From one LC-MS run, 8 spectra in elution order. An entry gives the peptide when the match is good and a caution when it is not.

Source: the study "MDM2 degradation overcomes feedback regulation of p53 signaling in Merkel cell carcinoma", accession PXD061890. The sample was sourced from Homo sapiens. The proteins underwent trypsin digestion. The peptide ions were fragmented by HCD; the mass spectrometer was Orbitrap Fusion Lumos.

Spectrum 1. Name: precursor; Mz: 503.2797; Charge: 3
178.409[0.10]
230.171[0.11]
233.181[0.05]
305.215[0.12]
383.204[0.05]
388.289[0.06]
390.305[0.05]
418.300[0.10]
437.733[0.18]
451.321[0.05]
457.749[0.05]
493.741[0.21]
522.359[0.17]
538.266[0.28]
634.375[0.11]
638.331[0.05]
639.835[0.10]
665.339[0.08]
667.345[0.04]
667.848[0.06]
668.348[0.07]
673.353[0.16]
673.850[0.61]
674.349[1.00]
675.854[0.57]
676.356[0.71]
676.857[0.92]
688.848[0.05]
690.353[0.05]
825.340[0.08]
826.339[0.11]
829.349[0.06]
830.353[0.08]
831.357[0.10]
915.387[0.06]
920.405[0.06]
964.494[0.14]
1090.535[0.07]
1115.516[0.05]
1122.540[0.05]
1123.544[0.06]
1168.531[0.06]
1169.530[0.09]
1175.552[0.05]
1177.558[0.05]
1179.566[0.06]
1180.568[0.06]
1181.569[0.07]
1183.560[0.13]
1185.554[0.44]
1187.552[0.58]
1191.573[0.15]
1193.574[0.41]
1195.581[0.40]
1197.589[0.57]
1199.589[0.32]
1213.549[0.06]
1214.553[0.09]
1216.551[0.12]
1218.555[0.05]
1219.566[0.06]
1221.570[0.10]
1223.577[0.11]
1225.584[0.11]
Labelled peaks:
y1: 451.321
y2: 522.359
y5²⁺: 437.733
y7: 1090.535
b1: 418.300
b3: 634.375
y6-NH3²⁺: 493.741
a1: 390.305
tag ion: 305.215
Shortlist:
1) (+304.21)-ISEQSDAK(+304.21) plus a sodium ion in place of a proton (+21.982 Da), site not determined | long shot, 25%
Precursor neutral mass: 1506.817 Da

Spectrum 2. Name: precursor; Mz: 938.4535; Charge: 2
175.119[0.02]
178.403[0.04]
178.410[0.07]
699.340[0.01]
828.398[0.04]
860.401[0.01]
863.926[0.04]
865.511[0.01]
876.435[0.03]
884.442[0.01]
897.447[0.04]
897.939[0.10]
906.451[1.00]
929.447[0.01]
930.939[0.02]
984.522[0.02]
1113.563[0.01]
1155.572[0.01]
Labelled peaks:
y1: 175.119
b3: 699.340
b4: 828.398
y10-CH4SO: 984.522
y11-CH4SO: 1113.563
prec-CH4SO²⁺: 906.451
prec-H2O²⁺: 929.447
Shortlist:
1) (+304.21)-GWEEGVAQM(+15.99)SVGQR with a sodium ion in place of a proton (+21.982 Da); the site is not settled | long shot, 35%
Precursor neutral mass: 1874.892 Da

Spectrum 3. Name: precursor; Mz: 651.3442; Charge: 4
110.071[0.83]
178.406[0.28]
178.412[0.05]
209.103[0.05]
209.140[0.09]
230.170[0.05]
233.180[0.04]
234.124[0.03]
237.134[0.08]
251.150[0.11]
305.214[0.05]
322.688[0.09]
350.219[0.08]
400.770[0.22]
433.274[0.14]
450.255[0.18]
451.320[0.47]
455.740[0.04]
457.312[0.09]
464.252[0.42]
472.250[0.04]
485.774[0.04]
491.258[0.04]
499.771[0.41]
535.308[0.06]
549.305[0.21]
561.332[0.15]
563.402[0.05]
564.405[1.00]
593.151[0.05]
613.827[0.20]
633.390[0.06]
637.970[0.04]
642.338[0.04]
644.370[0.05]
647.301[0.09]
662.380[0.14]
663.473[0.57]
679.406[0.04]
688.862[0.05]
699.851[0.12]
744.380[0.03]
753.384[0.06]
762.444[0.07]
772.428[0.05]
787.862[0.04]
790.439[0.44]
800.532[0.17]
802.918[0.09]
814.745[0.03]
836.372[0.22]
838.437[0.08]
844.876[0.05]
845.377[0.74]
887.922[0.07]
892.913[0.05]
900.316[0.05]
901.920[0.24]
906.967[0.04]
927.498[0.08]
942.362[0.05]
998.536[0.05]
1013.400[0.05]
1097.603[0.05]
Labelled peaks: none
Shortlist: unassigned
Precursor neutral mass: 2601.348 Da

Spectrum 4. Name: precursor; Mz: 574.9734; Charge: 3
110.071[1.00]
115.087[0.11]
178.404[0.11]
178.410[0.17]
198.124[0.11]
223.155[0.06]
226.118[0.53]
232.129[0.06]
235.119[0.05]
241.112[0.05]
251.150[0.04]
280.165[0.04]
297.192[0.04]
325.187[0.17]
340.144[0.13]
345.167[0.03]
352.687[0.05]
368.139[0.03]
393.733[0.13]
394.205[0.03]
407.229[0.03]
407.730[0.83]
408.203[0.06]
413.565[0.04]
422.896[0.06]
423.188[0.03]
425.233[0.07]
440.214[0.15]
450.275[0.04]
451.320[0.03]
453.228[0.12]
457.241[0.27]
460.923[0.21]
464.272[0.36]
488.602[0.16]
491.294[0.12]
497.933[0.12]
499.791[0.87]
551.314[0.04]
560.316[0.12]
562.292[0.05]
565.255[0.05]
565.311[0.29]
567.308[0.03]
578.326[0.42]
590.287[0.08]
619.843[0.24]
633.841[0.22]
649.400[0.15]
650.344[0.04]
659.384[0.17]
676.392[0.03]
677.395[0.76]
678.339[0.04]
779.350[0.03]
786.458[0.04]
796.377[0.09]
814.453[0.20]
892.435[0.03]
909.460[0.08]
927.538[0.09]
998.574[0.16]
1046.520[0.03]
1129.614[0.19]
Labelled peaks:
y2: 232.129
y4: 457.241
y7: 796.377
y8: 909.460
y9: 1046.520
b1: 491.294
b2: 578.326
b3: 677.395
b4: 814.453
b4²⁺: 407.730
b5: 927.538
b5²⁺: 464.272
b6: 998.574
b6²⁺: 499.791
b7: 1129.614
b7²⁺: 565.311
b8²⁺: 633.841
y4-NH3: 440.214
y7-NH3: 779.350
y8-NH3: 892.435
b2-H2O: 560.316
b3-H2O: 659.384
a3: 649.400
a4: 786.458
int PQ-CO: 198.124
int HI-CO: 223.155
int PQ: 226.118
int HP: 235.119
int HI: 251.150
int PQV: 325.187
int AMH: 340.144
int HIAM: 453.228
imm(H): 110.071
Shortlist:
1) (+304.21)-WSVHIAMHPQVN | near certain, 99%
Modified residues: a TMTpro tag on the N-terminus
Precursor neutral mass: 1721.898 Da

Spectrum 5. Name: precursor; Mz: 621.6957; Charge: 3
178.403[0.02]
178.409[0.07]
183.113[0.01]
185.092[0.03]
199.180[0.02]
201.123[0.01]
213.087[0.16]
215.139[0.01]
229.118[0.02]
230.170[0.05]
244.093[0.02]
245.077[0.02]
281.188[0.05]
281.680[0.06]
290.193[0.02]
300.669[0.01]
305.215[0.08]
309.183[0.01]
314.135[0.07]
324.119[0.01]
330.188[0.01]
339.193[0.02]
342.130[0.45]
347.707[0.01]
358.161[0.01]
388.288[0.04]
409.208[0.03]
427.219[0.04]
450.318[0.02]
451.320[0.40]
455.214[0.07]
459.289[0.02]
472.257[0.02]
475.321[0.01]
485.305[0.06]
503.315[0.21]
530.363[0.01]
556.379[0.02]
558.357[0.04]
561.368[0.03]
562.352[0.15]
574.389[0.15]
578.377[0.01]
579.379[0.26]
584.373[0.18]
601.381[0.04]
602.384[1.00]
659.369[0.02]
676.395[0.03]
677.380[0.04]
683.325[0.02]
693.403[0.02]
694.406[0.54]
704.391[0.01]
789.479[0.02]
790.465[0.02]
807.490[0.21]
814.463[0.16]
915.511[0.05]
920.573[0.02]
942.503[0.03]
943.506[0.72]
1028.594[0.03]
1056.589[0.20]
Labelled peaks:
y1: 451.320
y2: 579.379
y2²⁺: 290.193
y3: 694.406
y3²⁺: 347.707
y4: 807.490
y5: 920.573
b2: 503.315
b3: 602.384
b5: 814.463
b6: 943.506
b7: 1056.589
y2-H2O: 561.368
y2-NH3: 562.352
y2-NH3²⁺: 281.680
y3-H2O: 676.395
y3-NH3: 677.380
y3-NH3²⁺: 339.193
y4-H2O: 789.479
y4-NH3: 790.465
b2-H2O: 485.305
b3-H2O: 584.373
a2: 475.321
a3: 574.389
a6: 915.511
a7: 1028.594
int TV-H2O: 183.113
int PD-CO: 185.092
int TV: 201.123
int PD: 213.087
int ID: 229.118
int DQ: 244.093
int DE: 245.077
int PDE-H2O: 324.119
int PDE: 342.130
int DEI: 358.161
int PDEI: 455.214
int PDEIID: 683.325
tag ion: 305.215
Shortlist:
1) (+304.21)-PTVPDEIIDQK(+304.21) | near certain, 99%
Modified residues: a TMTpro tag on the N-terminus and a TMTpro tag on K11
Precursor neutral mass: 1862.065 Da

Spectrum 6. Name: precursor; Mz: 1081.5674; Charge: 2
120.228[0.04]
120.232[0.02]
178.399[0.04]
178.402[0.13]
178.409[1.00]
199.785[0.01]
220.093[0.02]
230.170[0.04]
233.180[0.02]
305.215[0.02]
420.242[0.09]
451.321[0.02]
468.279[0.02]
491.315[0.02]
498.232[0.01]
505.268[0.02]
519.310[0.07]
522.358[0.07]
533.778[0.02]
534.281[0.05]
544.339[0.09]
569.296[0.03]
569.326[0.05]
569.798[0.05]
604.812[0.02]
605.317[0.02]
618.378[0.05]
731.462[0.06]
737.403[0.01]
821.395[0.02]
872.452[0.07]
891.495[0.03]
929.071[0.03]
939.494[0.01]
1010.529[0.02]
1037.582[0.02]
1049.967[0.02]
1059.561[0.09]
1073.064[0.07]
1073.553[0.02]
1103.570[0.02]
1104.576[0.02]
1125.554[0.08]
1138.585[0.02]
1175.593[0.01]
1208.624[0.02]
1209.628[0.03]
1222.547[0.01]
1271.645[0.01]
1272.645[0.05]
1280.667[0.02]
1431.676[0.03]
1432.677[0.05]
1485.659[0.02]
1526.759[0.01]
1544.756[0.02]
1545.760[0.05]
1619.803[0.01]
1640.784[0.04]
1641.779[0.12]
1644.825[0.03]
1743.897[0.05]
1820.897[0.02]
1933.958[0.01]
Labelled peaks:
y1: 451.321
y2: 522.358
y7: 1059.561
y9: 1271.645
y10: 1431.676
y11: 1544.756
b1: 420.242
b2: 519.310
b3: 618.378
b4: 731.462
b5: 891.495
b7: 1103.570
b12: 1640.784
y11-H2O: 1526.759
a2: 491.315
prec-NH3²⁺: 1073.064
tag ion: 305.215
b7 13C: 1104.576
Shortlist:
1) (+304.21)-DVVIC(+57.02)PDASLEDAK(+304.21) plus a sodium ion in place of a proton (+21.982 Da), site not determined | very likely, 90%
Precursor neutral mass: 2161.120 Da

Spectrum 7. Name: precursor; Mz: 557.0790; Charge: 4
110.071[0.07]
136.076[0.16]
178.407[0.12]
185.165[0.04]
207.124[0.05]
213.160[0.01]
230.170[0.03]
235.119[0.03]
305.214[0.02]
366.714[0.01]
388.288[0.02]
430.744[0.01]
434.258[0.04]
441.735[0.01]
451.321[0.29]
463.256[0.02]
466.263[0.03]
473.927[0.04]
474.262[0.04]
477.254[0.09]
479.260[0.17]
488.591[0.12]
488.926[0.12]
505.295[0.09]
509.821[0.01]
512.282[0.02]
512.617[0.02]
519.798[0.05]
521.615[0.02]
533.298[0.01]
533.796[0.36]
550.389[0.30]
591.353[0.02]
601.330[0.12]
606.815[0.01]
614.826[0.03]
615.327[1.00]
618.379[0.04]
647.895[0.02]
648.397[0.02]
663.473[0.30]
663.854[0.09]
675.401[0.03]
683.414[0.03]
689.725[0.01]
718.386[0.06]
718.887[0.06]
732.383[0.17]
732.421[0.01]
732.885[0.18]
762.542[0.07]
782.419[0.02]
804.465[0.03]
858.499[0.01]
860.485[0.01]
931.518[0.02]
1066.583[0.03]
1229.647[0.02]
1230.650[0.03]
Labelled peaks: none
Shortlist: unknown
Precursor neutral mass: 2224.287 Da

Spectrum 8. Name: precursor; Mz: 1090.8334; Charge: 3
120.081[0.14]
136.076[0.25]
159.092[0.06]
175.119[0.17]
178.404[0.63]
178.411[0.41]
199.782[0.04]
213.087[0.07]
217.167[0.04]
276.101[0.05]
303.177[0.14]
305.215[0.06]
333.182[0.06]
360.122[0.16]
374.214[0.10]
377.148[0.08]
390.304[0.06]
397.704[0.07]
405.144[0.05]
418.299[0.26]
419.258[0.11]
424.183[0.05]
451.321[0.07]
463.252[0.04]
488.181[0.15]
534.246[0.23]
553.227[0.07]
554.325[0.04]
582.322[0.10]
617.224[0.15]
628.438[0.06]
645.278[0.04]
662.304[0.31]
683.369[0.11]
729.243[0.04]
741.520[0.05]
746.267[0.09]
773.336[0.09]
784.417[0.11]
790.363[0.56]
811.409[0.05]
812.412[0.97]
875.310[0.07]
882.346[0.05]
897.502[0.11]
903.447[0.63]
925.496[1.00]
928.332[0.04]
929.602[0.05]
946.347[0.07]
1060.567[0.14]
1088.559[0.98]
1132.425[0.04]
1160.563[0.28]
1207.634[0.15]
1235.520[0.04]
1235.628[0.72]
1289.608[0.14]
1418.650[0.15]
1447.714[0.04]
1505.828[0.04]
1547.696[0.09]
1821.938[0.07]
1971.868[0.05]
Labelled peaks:
y1: 175.119
y2: 303.177
y3: 374.214
y4: 534.246
y5: 662.304
y6: 790.363
y7: 903.447
y9: 1160.563
y10: 1289.608
y11: 1418.650
y12: 1547.696
b1: 419.258
b2: 582.322
b3: 683.369
b4: 812.412
b5: 925.496
b6: 1088.559
b7: 1235.628
b9: 1447.714
y5-NH3: 645.278
y6-NH3: 773.336
a2: 554.325
a4: 784.417
a5: 897.502
a6: 1060.567
a7: 1207.634
int PD: 213.087
int M(+15.99)Q: 276.101
int PDM(+15.99): 360.122
int M(+15.99)QE: 405.144
int PDM(+15.99)Q: 488.181
int PDM(+15.99)QE: 617.224
int PDM(+15.99)QEE: 746.267
imm(F): 120.081
imm(Y): 136.076
imm(W): 159.092
tag ion: 305.215
Shortlist:
1) (+304.21)-NYTEIYFPDM(+15.99)QEEEAWLQQC(+57.02)AQR with an M+1 precursor | near certain, 98%
Modified residues: a TMTpro tag on the N-terminus, oxidation on M10 and carbamidomethylation on C20
Precursor neutral mass: 3269.478 Da (M+1 peak)